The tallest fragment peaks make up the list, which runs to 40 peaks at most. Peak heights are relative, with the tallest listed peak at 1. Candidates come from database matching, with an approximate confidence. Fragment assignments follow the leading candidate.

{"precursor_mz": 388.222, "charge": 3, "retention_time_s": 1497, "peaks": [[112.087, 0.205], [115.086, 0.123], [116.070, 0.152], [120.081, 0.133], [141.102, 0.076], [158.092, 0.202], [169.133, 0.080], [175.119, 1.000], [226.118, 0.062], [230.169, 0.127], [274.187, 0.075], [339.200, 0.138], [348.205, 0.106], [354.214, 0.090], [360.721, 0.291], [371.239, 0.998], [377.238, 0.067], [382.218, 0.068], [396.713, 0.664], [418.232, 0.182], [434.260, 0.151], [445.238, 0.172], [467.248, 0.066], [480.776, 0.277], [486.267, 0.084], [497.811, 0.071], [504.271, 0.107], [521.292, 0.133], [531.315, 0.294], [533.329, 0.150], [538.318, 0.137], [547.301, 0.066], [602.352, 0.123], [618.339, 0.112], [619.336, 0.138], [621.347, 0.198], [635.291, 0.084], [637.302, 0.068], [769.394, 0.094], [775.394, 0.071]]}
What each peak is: 175.12 (y1) | 274.19 (y2) | 371.24 (y3) | 486.27 (y4) | 377.24 (b1) | 434.26 (b2) | 521.29 (b3) | 339.20 (b4^2+) | 396.71 (b5^2+) | 445.24 (b6^2+) | 158.09 (y1-NH3) | 354.21 (y3-NH3) | 769.39 (y7-NH3) | 775.39 (b5-NH3) | 382.22 (p-H2O^3+) | 112.09 (imm(R-NH3)) | 120.08 (imm(F)) | 230.17 (tag ion)
Proposed sequence: [TMT6plex]-FGSRDPVR, 0.99
Modifications: a TMT 6/10/11-plex tag on the N-terminus; Molecular formula: C48[13C]4H84N15[15N]O14; Explained intensity: 60%; Bond coverage: 7 of 7; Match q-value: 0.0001; Protein match: Glycogen phosphorylase, muscle form (Pygm, Q9WUB3); Protein's organism: Mus musculus

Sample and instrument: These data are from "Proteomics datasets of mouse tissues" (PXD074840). Species: Mus musculus. Recorded for this sample: strain: C57BL/6N; sex: male and female mixed in TMT set. Digest: trypsin. The peptide ions were fragmented by HCD; the mass spectrometer was Orbitrap Exploris 240.